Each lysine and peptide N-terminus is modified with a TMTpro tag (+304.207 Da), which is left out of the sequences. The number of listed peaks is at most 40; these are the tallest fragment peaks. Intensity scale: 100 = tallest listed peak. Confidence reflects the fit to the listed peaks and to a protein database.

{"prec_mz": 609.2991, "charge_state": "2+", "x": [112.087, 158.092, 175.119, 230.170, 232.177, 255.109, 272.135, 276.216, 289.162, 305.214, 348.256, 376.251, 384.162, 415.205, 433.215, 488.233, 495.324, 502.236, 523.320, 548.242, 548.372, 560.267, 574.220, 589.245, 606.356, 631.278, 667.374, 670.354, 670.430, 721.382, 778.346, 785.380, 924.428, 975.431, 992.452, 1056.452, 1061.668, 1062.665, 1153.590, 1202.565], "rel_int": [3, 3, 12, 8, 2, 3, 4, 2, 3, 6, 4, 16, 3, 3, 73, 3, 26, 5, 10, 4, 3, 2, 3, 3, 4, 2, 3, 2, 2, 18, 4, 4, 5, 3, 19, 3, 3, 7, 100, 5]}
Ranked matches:
1) AFM[Oxidation]DGSNR, 0.99
PTMs: oxidation on M3
Monoisotopic mass: 1216.5831 Da
Precursor error: +0.4 ppm
Matched intensity: 52%
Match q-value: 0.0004
Protein: Low-density lipoprotein receptor-related protein 2 (Lrp2, A2ARV4)
Position in protein: 540-547
Organism: Mus musculus
Order taken from the database: G5-S6
Explained peaks: 175.119: y1+; 289.162: y2+; 433.215: y4+; 548.242: y5+; 376.251: b1+; 523.320: b2+; 670.354: b3+; 785.380: b4+; 158.092: y1-NH3+; 272.135: y2-NH3+; 415.205: y4-H2O+; 631.278: y6-CH4SO+; 778.346: y7-CH4SO+; 606.356: b3-CH4SO+; 721.382: b4-CH4SO+; 348.256: a1+; 495.324: a2+; 112.087: Imm-R-NH3; 305.214: whole tag

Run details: Sample organism: Mus musculus. Sample conditions: strain: C57BL/6J; genotype: wild type; mixed in run: ages 6, 15, 24 and 30 months. The enzyme used for digestion was trypsin. Tandem mass spectra were obtained on Orbitrap Fusion Lumos.